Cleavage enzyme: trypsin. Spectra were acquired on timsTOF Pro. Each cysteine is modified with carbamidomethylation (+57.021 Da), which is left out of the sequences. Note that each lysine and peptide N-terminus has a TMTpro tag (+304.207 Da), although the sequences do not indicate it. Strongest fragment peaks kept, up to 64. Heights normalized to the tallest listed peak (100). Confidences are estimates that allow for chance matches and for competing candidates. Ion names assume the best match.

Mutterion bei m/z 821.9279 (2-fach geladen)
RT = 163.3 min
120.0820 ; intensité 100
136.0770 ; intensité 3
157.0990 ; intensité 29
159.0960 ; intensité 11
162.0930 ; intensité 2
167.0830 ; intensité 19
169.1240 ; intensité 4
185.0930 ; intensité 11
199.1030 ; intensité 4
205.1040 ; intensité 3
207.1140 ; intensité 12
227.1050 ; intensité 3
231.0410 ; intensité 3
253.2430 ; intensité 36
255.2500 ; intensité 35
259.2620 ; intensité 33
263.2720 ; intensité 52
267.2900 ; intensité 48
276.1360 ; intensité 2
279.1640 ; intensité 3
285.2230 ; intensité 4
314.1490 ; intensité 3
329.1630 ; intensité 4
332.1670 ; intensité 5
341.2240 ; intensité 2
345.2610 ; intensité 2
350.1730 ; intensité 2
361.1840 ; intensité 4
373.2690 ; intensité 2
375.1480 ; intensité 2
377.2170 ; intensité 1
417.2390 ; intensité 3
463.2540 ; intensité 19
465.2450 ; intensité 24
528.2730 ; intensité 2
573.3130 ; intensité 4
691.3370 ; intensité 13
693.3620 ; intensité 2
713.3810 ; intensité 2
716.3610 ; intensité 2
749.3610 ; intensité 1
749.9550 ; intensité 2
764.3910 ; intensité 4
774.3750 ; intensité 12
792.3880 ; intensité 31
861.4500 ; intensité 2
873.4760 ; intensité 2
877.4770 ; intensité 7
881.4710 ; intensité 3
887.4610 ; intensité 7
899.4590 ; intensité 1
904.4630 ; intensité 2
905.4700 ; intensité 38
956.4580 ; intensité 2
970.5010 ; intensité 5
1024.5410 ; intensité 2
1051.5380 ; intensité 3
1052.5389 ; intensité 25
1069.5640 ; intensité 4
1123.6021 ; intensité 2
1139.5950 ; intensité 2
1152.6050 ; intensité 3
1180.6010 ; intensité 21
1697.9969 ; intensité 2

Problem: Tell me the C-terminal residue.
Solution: The residue is leucine or isoleucine (L/I).

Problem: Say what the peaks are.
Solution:
  463.2540 y4
  465.2450 b1
  691.3370 b3
  792.3880 b4
  905.4700 b5
  1052.5389 b6
  1180.6010 b7
  774.3750 b4-H2O
  887.4610 b5-H2O
  764.3910 a4
  877.4770 a5
  1024.5410 a6
  1152.6050 a7
  167.0830 internal PS-H2O
  185.0930 internal PS
  276.1360 internal FQ
  716.3610 internal PETLFQ
  120.0820 imm F

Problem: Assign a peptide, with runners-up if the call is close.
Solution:
#1 CPETLFQPSFI (prob. 99%)

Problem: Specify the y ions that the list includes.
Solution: y4.